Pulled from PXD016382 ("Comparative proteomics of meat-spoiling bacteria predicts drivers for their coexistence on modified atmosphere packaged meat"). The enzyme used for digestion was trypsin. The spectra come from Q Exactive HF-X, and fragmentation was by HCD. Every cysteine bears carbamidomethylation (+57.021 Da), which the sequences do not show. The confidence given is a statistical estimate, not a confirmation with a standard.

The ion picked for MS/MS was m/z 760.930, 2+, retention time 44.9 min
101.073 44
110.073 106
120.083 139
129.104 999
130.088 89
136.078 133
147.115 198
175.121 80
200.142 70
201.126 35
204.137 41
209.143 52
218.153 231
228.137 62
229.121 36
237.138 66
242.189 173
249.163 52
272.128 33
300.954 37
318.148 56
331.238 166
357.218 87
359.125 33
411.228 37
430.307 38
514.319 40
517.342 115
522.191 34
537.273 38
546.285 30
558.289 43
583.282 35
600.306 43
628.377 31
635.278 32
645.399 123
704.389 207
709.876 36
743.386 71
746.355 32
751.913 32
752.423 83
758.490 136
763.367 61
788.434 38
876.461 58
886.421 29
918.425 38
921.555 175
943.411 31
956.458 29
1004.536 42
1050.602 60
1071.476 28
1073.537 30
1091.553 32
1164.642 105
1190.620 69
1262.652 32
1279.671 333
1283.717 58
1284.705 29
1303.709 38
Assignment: LKDNEYIQSVLAK, 0.99
Mods: none
Theoretical neutral mass: 1519.8246 Da
Intensity explained: 75%
Cleavages seen: 12 of 12
Taxon: Carnobacterium divergens
Stretches of unproven order: none
Peak annotations:
101.073 44 imm(Q)
110.073 106 ?
120.083 139 ?
129.104 999 y_1-H2O
130.088 89 y_1-NH3
136.078 133 imm(Y)
147.115 198 y_1
175.121 80 ?
200.142 70 y_2-H2O
201.126 35 y_2-NH3
204.137 41 ?
209.143 52 ?
218.153 231 y_2
228.137 62 ?
229.121 36 ?
237.138 66 ?
242.189 173 b_2
249.163 52 ?
272.128 33 ?
300.954 37 ?
318.148 56 ?
331.238 166 y_3
357.218 87 b_3
359.125 33 DNE internal
411.228 37 ?
430.307 38 y_4
514.319 40 ?
517.342 115 y_5
522.191 34 DNEY internal
537.273 38 b_9-H2O(2+)
546.285 30 b_9(2+)
558.289 43 ?
583.282 35 b_5-NH3
600.306 43 b_5
628.377 31 y_6-NH3
635.278 32 ?
645.399 123 y_6
704.389 207 y_12(2+)
709.876 36 ?
743.386 71 ?
746.355 32 ?
751.913 32 ?
752.423 83 p-NH3(2+)
758.490 136 y_7
763.367 61 b_6
788.434 38 ?
876.461 58 b_7
886.421 29 ?
918.425 38 ?
921.555 175 y_8
943.411 31 ?
956.458 29 ?
1004.536 42 ?
1050.602 60 y_9
1071.476 28 ?
1073.537 30 b_9-H2O
1091.553 32 b_9
1164.642 105 y_10
1190.620 69 b_10
1262.652 32 y_11-NH3
1279.671 333 y_11
1283.717 58 ?
1284.705 29 ?
1303.709 38 b_11